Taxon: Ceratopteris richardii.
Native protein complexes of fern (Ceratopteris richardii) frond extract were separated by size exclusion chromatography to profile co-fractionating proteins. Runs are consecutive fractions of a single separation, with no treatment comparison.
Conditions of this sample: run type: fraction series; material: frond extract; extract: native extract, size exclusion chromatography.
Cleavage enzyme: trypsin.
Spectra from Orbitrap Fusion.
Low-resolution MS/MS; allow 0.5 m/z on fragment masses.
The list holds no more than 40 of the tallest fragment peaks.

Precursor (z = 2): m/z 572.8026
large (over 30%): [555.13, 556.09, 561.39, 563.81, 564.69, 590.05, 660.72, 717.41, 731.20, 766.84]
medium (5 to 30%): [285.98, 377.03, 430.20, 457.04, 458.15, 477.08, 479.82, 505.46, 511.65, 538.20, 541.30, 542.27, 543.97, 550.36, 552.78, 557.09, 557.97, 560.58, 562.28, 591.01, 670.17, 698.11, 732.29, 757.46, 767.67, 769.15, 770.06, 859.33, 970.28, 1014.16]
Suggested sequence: ADVQGSLEAVR
How sure: confident, 98%
Formula: C47H81N15O18
Calculated mass: 1143.5884 Da
Precursor mass error: +2.0 ppm
Bond coverage: 4 of 10
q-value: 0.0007
Peak identities:
mz,ion
285.98,b3
430.20,y8^2+
457.04,y4-NH3
479.82,y9^2+
563.81,precursor-H2O^2+
731.20,y7
732.29,y7 M+1
859.33,y8
970.28,b10